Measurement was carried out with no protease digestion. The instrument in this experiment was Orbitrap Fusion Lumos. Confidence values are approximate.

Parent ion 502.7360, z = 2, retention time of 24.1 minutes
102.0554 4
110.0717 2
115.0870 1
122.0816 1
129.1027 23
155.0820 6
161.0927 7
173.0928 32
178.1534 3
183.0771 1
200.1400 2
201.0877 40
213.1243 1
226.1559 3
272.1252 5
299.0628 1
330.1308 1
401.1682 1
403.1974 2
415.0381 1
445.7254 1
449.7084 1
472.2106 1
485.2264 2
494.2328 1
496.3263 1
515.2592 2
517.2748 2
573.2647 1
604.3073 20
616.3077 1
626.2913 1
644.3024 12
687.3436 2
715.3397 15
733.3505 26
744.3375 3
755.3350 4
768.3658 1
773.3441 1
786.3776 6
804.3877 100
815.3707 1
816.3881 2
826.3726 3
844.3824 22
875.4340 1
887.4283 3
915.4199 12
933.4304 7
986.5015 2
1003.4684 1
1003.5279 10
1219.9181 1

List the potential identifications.
AEAESRAEAA
Reliability: high, 99%

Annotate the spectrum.
102.0554 immonium E, 161.0927 y2, 173.0928 a2, 183.0771 b2-H2O, 201.0877 b2, 272.1252 b3, 330.1308 internal EAE, 401.1682 b4, 517.2748 y5, 604.3073 y6, 616.3077 a6, 626.2913 b6-H2O, 644.3024 b6, 687.3436 a7, 715.3397 b7, 733.3505 y7, 786.3776 y8-H2O, 804.3877 y8, 816.3881 a8, 826.3726 b8-H2O, 844.3824 b8, 887.4283 a9, 915.4199 b9, 933.4304 y9

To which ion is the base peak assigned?
The ion y8 gives the peak at m/z 804.3877; it corresponds to the last 8 residues (AESRAEAA), charge 1+.

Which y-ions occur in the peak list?
y2, y5, y6, y7, y8 and y9.

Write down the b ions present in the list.
b2, b3, b4, b6, b7, b8 and b9.